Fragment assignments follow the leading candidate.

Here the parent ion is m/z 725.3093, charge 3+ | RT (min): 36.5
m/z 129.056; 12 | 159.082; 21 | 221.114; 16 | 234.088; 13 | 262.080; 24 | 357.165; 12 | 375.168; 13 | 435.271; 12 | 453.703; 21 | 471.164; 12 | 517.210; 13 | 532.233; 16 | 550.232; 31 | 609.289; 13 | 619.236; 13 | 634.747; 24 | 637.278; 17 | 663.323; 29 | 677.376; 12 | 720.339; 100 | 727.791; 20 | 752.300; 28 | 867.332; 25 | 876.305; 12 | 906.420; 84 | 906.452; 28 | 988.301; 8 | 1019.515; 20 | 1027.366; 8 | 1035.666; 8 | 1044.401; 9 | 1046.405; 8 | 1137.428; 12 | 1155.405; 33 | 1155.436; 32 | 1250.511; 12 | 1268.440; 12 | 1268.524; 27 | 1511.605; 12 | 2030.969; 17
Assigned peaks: 234.088 is a2; 357.165 is b3-H2O; 375.168 is b3; 453.703 is y7++; 517.210 is internal DC[+57.0215]QI; 532.233 is y4-H2O; 550.232 is y4; 637.278 is b5; 663.323 is y5; 720.339 is y6; 752.300 is b6; 867.332 is b7; 906.420 is y7; 1019.515 is y8; 1027.366 is b8; 1137.428 is b9-H2O; 1155.405 is b9; 1250.511 is b10-H2O; 1268.524 is b10; 1511.605 is b12
Sequences that fit:
1. TC[+57.0215]IDFDDC[+57.0215]QIWGIC[+57.0215]DQK (prob. 0.99)
Modified residues: carbamidomethylation on C2, carbamidomethylation on C8 and carbamidomethylation on C14 | Formula: C91H136N24O32S3 | Precursor mass error: +6.7 ppm | Share of listed intensity explained: 63% | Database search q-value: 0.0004 | Neutral mass: 2172.906 Da | Order not shown by the fragments: T1-I3, D4-F5, C14-K17

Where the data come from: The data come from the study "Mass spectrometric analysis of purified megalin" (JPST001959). The sample analysed here came from Rattus rattus. Conditions of this sample: extract: purified megalin with co-purified proteins. The peptides come from proteins digested with trypsin. Run on TripleTOF 5600.